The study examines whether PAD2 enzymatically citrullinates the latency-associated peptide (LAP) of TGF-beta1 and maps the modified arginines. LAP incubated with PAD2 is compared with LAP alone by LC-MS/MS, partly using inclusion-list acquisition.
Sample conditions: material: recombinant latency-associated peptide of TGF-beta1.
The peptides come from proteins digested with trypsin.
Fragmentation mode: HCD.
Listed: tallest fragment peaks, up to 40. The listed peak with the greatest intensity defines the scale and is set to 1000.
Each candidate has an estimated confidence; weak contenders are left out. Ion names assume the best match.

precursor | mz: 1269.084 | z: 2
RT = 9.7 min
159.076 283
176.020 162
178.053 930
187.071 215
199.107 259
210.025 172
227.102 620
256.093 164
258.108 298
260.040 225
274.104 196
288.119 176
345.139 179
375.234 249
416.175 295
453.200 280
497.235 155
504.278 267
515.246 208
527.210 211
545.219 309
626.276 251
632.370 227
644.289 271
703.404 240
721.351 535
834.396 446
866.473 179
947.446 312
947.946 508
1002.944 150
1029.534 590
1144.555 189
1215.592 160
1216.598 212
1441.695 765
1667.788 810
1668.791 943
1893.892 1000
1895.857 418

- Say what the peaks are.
  - 1893.89: y(16)+
- 1668.79: y(14)+ isotope
- 1667.79: y(14)+
- 1441.70: y(12)+
- 227.10: internal EP
- 1029.53: y(8)+
- 721.35: y(12)++
- 947.95: y(16)++ isotope
- 834.40: y(14)++
- 947.45: y(16)++
- 258.11: internal AGE
- 159.08: internal SA
- 453.20: internal EPEP
- 644.29: b(7)+
- 504.28: y(4)+
- 199.11: internal EP-CO
- 626.28: b(7)-H2O+
- 375.23: y(3)+
- 703.40: y(6)+
- 632.37: y(5)+
- 187.07: internal GE
- 1216.60: y(10)+ isotope
- 515.25: b(6)+
- 274.10: internal GES
- 1144.56: y(9)+
- 345.14: internal AGES
- 866.47: y(7)+
- 288.12: internal ESA
- 256.09: internal GES-H2O
- 1215.59: y(10)+
- 497.24: b(6)-H2O+

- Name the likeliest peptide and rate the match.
  VAGESAEPEPEPEADYYAKEVTR
Chance of being right: 99%

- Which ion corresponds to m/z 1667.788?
  The annotation at m/z 1667.788 is y(14)+, which stands for the last 14 residues (PEPEADYYAKEVTR), charge 1+.